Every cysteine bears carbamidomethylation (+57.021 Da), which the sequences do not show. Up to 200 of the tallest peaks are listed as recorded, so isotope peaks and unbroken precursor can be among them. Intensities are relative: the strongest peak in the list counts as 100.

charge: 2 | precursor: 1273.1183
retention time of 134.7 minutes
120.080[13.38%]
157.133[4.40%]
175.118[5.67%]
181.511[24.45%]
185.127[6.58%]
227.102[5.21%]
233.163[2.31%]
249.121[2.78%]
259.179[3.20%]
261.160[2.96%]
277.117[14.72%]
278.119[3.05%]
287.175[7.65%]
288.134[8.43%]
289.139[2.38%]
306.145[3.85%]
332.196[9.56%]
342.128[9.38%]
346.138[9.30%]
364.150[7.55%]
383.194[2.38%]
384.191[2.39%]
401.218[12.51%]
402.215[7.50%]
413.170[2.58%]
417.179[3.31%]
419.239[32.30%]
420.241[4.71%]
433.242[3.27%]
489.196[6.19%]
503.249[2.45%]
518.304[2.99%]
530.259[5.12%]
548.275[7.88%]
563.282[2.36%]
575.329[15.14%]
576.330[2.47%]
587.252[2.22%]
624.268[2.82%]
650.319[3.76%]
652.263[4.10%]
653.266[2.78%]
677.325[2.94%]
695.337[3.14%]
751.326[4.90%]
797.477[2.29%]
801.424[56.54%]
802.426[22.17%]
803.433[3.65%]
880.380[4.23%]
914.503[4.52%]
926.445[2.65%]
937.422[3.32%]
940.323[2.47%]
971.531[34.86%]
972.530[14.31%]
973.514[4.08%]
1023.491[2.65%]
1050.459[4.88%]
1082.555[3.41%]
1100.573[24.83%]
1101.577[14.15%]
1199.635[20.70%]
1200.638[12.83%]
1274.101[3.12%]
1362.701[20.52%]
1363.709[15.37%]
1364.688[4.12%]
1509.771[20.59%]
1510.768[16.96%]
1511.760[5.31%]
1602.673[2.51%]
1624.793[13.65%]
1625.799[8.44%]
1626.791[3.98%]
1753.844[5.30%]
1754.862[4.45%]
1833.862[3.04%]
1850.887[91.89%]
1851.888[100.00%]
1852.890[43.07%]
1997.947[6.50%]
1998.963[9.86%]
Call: ALFESFPEDFYVEGLPEGVPFR (99%)
Molecular formula: C122H169N25O35
Theoretical neutral mass: 2544.2213 Da
Bonds covered: 17 of 21
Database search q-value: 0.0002
Source protein: General transcription factor II-I (GTF2I, P78347)
Location: 760-781
Peptide ends: one end was not made by the enzyme
What each peak is: y1 175.12; y3 419.24; y4 518.30; y5 575.33; y7 801.42; y8 914.50; y9 971.53; y10 1100.57; y11 1199.64; y12 1362.70; y13 1509.77; y14 1624.79; y15 1753.84; y16 1850.89; y17 1997.95; b2 185.13; b3 332.20; b5 548.28; b6 695.34; y3-NH3 402.22; y10-H2O 1082.56; y16-NH3 1833.86; b5-H2O 530.26; b6-H2O 677.33; a2 157.13; internal PE 227.10; internal LF-CO 233.16; internal FE-CO 249.12; internal LF 261.16; internal FE 277.12; internal PED 342.13; internal FES-H2O 346.14; internal FES 364.15; internal PEGV 383.19; internal GVPF 401.22; internal FPED 489.20; internal PEDFY 652.26; internal PEDFYV 751.33; immonium F 120.08; internal FE M+1 278.12; y3 M+1 420.24; y5 M+1 576.33; internal PEDFY M+1 653.27; y7 M+1 802.43; y7 M+2 803.43; y9 M+1 972.53; y10 M+1 1101.58; y11 M+1 1200.64; y12 M+1 1363.71; y13 M+1 1510.77; y13 M+2 1511.76; y14 M+1 1625.80; y14 M+2 1626.79; y15 M+1 1754.86; y16 M+1 1851.89; y16 M+2 1852.89; y17 M+1 1998.96

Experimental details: The sample was prepared from Homo sapiens. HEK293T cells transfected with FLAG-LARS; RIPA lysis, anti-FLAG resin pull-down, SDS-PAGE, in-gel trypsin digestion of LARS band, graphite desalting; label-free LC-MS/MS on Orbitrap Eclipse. Recorded for this sample: strain: HEK293T; material: cells; genotype: overexpression of FLAG-tagged LARS; extract: anti-FLAG affinity purification, in-gel digest of LARS band. The protease here was trypsin. Instrument = Orbitrap Eclipse.